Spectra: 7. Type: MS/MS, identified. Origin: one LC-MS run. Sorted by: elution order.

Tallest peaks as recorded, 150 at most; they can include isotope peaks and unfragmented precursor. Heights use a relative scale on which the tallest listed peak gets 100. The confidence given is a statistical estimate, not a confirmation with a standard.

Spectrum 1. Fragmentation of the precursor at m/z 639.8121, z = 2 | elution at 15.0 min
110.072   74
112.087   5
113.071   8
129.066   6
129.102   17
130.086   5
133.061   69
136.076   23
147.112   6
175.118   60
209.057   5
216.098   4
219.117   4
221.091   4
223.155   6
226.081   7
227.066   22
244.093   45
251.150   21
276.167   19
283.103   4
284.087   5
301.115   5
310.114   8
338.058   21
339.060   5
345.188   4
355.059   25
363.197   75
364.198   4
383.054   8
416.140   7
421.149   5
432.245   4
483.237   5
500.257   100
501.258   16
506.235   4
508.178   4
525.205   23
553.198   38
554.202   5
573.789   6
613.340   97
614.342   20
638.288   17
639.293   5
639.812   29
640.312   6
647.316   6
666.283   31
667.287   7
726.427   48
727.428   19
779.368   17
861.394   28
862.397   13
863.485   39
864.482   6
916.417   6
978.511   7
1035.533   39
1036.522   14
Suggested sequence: N[+0.9840]QGDHLLHSTR
Posterior probability: 98%
Calculated mass: 1277.6113 Da; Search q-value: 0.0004; Observed mass: 1277.610 Da
Marked peaks: 110.072 H immonium | 112.087 R-17 immonium | 175.118 y1 | 216.098 a2 | 223.155 internal-HL-28 | 226.081 b2-18 | 227.066 b2-17 | 244.093 b2 | 251.150 internal-HL | 276.167 y2 | 283.103 b3-18 | 284.087 b3-17 | 301.115 b3 | 310.114 internal-GDH | 345.188 y3-18 | 363.197 y3 | 364.198 y3+i | 416.140 b4 | 432.245 y7^2 | 500.257 y4 | 501.258 y4+i | 525.205 a5 | 553.198 b5 | 554.202 b5+i | 573.789 y10-17^2 | 613.340 y5 | 614.342 y5+i | 638.288 a6 | 639.293 a6+i | 639.812 parent^2 | 640.312 parent^2+i | 666.283 b6 | 667.287 b6+i | 726.427 y6 | 727.428 y6+i | 779.368 b7 | 863.485 y7 | 864.482 y7+i | 978.511 y8 | 1035.533 y9

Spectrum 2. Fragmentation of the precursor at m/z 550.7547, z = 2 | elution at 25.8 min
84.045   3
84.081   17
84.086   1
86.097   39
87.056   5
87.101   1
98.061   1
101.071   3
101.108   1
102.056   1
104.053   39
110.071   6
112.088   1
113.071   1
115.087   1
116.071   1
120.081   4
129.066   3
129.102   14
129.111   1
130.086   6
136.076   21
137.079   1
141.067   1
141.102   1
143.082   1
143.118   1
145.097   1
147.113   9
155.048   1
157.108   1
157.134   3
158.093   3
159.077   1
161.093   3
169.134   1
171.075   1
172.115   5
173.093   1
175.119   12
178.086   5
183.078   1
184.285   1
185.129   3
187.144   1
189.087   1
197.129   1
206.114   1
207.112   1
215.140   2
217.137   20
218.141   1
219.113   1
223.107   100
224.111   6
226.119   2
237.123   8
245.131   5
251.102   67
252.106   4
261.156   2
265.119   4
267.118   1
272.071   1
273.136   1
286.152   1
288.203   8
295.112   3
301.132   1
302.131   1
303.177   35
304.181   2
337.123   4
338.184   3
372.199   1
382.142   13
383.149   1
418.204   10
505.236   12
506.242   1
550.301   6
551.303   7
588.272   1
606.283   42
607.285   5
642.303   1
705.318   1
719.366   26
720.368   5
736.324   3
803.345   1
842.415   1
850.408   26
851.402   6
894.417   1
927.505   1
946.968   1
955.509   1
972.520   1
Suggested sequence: SYMITSN[+0.9840]GAR
Posterior probability: 99%
Calculated mass: 1099.4968 Da; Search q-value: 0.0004; Observed mass: 1099.495 Da
Marked peaks: 86.097 L/I immonium | 87.101 L/I immonium+i | 101.071 internal-GA-28 | 104.053 M immonium | 112.088 R-17 immonium | 129.066 internal-GA | 136.076 Y immonium | 137.079 Y immonium+i | 157.108 y1-18 | 158.093 y1-17 | 161.093 internal-TS-28 | 171.075 internal-TS-18 | 175.119 y1 | 187.144 internal-IT-28 | 189.087 internal-TS | 197.129 internal-IT-18 | 215.140 internal-IT | 217.137 internal-MI-28 | 218.141 internal-MI-28+i | 223.107 a2 | 224.111 a2+i | 245.131 internal-MI | 251.102 b2 | 252.106 b2+i | 267.118 internal-YM-28 | 286.152 y3-17 | 295.112 internal-YM | 303.177 y3 | 304.181 y3+i | 382.142 b3 | 383.149 b3+i | 418.204 y4 | 505.236 y5 | 506.242 y5+i | 588.272 y6-18 | 606.283 y6 | 607.285 y6+i | 719.366 y7 | 720.368 y7+i | 850.408 y8

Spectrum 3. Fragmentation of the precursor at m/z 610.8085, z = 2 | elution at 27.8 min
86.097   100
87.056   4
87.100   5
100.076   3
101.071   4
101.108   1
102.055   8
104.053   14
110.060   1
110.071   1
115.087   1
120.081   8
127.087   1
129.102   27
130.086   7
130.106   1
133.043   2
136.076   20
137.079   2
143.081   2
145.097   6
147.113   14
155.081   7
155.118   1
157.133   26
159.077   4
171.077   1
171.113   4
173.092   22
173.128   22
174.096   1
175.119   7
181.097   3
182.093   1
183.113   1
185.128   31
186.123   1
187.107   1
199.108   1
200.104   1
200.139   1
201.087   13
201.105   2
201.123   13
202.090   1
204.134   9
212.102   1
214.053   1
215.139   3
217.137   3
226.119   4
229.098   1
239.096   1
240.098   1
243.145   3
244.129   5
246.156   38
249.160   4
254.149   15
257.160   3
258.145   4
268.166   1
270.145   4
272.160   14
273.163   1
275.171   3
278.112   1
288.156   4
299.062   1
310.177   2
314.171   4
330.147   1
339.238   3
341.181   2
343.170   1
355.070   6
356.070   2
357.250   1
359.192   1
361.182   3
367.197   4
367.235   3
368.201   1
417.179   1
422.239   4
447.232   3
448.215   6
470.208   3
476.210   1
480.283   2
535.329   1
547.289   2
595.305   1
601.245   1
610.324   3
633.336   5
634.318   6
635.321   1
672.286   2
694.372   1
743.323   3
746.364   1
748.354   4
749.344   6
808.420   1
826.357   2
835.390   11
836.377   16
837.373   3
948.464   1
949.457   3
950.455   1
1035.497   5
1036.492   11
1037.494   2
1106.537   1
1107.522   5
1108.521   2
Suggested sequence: IASLSDSVSN[+0.9840]AR
Posterior probability: 99%
Calculated mass: 1219.6044 Da; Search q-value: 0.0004; Observed mass: 1219.602 Da
Marked peaks: 86.097 L/I immonium | 87.100 L/I immonium+i | 157.133 a2 | 159.077 internal-AS | 173.128 internal-SL-28 | 175.119 y1 | 183.113 internal-SL-18 | 185.128 b2 | 187.107 internal-SV | 201.123 internal-SL | 246.156 y2 | 254.149 b3-18 | 270.145 internal-SLS-18 | 272.160 b3 | 273.163 b3+i | 288.156 internal-SLS | 343.170 y3-18 | 359.192 internal-ASLS | 361.182 y3 | 367.235 b4-18 | 448.215 y4 | 547.289 y5 | 634.318 y6 | 635.321 y6+i | 749.344 y7 | 836.377 y8 | 837.373 y8+i | 949.457 y9 | 950.455 y9+i | 1036.492 y10 | 1037.494 y10+i | 1107.522 y11 | 1108.521 y11+i

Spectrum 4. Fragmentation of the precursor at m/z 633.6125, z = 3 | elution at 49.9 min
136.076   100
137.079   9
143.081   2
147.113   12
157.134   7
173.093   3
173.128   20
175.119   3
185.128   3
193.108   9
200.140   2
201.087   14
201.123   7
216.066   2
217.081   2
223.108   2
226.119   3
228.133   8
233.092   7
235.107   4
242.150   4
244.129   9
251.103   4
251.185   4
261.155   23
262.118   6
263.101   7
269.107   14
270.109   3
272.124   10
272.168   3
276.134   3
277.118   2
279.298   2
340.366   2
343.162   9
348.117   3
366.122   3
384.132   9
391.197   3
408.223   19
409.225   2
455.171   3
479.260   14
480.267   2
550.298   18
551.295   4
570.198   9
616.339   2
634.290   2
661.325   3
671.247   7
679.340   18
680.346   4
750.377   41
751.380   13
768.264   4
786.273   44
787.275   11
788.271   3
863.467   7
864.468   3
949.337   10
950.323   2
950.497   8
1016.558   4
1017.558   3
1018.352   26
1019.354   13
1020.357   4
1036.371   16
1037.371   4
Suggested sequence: HMN[+0.9840]ADTDYSIAEAAFNK
Posterior probability: 99%
Calculated mass: 1897.8152 Da; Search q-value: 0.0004; Observed mass: 1897.816 Da
Marked peaks: 136.076 Y immonium | 137.079 Y immonium+i | 143.081 internal-AA | 147.113 y1 | 157.134 internal-IA-28 | 173.093 internal-AE-28 | 173.128 internal-SI-28 | 185.128 internal-IA | 201.087 internal-AE | 201.123 internal-SI | 217.081 internal-DT | 223.108 internal-YS-28 | 233.092 internal-YS-18 | 244.129 y2-17 | 251.103 internal-YS | 261.155 y2 | 262.118 internal-FN | 269.107 b2 | 270.109 b2+i | 272.124 internal-AEA | 343.162 internal-AEAA | 366.122 b3-18 | 384.132 b3 | 391.197 y3-17 | 408.223 y3 | 409.225 y3+i | 455.171 b4 | 479.260 y4 | 480.267 y4+i | 550.298 y5 | 570.198 b5 | 661.325 y6-18 | 671.247 b6 | 679.340 y6 | 680.346 y6+i | 750.377 y7 | 751.380 y7+i | 768.264 b7-18 | 786.273 b7 | 787.275 b7+i | 863.467 y8 | 864.468 y8+i | 949.337 b8 | 950.497 y9 | 1018.352 b9-18 | 1019.354 b9-18+i | 1020.357 b9-18+2i | 1036.371 b9 | 1037.371 b9+i

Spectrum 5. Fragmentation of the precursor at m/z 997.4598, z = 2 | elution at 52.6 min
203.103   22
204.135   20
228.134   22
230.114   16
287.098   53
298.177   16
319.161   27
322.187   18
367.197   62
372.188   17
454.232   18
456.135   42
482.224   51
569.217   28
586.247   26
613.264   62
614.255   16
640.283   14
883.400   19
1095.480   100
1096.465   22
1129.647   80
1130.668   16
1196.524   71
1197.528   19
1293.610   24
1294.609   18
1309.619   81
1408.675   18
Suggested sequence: GEN[+0.9840]GNLVITPDGNVMYN[+0.9840]GK
Posterior probability: 90%
Calculated mass: 1992.9099 Da; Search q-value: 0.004; Observed mass: 1992.905 Da
Marked peaks: 204.135 y2 | 228.134 internal-NL | 287.098 internal-N[+0.9840]GN | 319.161 y3 | 456.135 b5-17 | 482.224 y4 | 569.217 b6-17 | 586.247 b6 | 613.264 y5 | 883.400 y8 | 1095.480 y10 | 1196.524 y11 | 1197.528 y11+i | 1309.619 y12 | 1408.675 y13

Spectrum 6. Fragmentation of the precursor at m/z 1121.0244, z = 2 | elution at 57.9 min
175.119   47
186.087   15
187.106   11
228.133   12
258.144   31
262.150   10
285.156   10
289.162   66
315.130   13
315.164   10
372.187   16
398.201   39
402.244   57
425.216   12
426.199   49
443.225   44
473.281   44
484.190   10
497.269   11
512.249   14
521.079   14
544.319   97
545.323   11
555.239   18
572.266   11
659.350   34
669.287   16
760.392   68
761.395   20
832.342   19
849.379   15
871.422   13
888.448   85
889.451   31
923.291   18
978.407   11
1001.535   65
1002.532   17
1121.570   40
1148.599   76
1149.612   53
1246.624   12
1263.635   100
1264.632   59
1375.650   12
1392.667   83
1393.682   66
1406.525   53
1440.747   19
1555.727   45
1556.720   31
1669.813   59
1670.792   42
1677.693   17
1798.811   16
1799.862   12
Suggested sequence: SGLNAENYEN[+0.9840]FIQTDAAINR
Posterior probability: 99%
Calculated mass: 2240.0346 Da; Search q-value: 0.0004; Observed mass: 2240.034 Da
Marked peaks: 175.119 y1 | 186.087 internal-NA | 228.133 internal-LN | 258.144 b3 | 285.156 internal-GLN | 289.162 y2 | 315.130 internal-NAE | 372.187 b4 | 402.244 y3 | 425.216 b5-18 | 426.199 b5-17 | 443.225 b5 | 473.281 y4 | 544.319 y5 | 545.323 y5+i | 555.239 b6-17 | 572.266 b6 | 659.350 y6 | 669.287 b7-17 | 760.392 y7 | 761.395 y7+i | 832.342 b8-17 | 849.379 b8 | 871.422 y8-17 | 888.448 y8 | 889.451 y8+i | 978.407 b9 | 1001.535 y9 | 1002.532 y9+i | 1148.599 y10 | 1149.612 y10+i | 1246.624 y11-17 | 1263.635 y11 | 1264.632 y11+i | 1375.650 y12-17 | 1392.667 y12 | 1393.682 y12+i | 1555.727 y13 | 1556.720 y13+i | 1798.811 y15

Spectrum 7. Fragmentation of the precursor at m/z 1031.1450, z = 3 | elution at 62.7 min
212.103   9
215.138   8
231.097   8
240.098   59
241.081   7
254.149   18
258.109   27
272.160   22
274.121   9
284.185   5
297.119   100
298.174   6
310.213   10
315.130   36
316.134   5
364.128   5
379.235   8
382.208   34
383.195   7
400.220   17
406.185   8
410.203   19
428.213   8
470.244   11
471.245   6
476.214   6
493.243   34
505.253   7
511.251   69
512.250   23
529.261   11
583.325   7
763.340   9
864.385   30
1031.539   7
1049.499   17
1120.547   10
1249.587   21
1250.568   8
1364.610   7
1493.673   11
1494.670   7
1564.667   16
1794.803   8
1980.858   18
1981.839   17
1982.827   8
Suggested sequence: EQGLTPVLC[+57.0215]IGETEAEN[+0.9840]EAGKTEEVC[+57.0215]AR
Posterior probability: 98%
Calculated mass: 3090.4122 Da; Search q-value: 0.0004; Observed mass: 3090.413 Da
Marked peaks: 215.138 internal-LT | 231.097 internal-ET | 240.098 b2-18 | 241.081 b2-17 | 254.149 internal-GLT-18 | 258.109 b2 | 272.160 internal-GLT | 274.121 internal-LC[+57.0215] | 297.119 b3-18 | 298.174 internal-TPV | 310.213 internal-PVL | 315.130 b3 | 316.134 b3+i | 400.220 a4 | 406.185 y3 | 410.203 b4-18 | 428.213 b4 | 470.244 internal-PVLC[+57.0215] | 471.245 internal-PVLC[+57.0215]+i | 505.253 y4 | 511.251 b5-18 | 512.250 b5-18+i | 529.261 b5 | 583.325 internal-PVLC[+57.0215]I | 763.340 y6 | 864.385 y7 | 1049.499 y9 | 1120.547 y10 | 1249.587 y11 | 1364.610 y12 | 1493.673 y13 | 1494.670 y13+i | 1564.667 y14 | 1794.803 y16 | 1980.858 y18

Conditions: Species: Escherichia coli. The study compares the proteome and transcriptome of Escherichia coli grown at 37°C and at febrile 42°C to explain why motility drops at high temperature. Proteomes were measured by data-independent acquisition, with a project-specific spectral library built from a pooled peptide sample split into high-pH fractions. Experimental condition: run type: fraction series; material: cells; pool: peptides of all growth temperatures (37°C and 42°C); extract: high pH reversed-phase peptide fraction. Digestion protease: trypsin. Instrument of acquisition: Q Exactive.